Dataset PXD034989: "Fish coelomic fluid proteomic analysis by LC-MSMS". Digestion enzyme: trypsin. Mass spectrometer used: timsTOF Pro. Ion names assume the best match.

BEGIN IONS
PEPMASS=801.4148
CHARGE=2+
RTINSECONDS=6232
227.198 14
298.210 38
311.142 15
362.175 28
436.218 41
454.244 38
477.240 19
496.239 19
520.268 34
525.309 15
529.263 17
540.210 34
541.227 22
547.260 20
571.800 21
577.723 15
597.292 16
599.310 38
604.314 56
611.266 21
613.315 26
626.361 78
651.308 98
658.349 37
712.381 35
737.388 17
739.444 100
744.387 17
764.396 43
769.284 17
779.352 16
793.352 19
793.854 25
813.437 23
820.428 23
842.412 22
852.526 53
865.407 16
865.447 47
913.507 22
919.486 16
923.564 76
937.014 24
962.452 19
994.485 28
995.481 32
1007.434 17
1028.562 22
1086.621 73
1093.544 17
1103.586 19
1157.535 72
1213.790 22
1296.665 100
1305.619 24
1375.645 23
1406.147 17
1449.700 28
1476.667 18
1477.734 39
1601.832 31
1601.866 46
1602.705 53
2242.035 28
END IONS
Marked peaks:
y4 436.218
y6 +SQ 651.308
y7 +I 764.396
y8 +T 865.447
y9 +E 994.485
y10 +Y 1157.535
y12 +AF 1375.645
b3 +LLA 298.210
b6 +FYE 737.388
y5-NH3 547.260
y10-CH4SO 1093.544
b7-H2O 820.428
int(FYET) 541.227
y9 isotope 995.481
Matches:
1. LLAFYETISQAM[Oxidation]KA (firm)
PTMs: oxidation on M12
Molecular formula: C73H116N16O22S
Calculated mass: 1600.8171 Da
Cleavages seen: 8 of 13
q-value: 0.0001
Measured neutral mass: 1600.815 Da
Apparently also in the isolation window: VPTTEAITVETTAYALLTAVAHK, charge 3, m/z 800.77; its peaks: y5 525.309, y6 626.361, b7 712.381, y7 739.444, y8 852.526, y9 923.564, y10 1086.621, b14 1477.734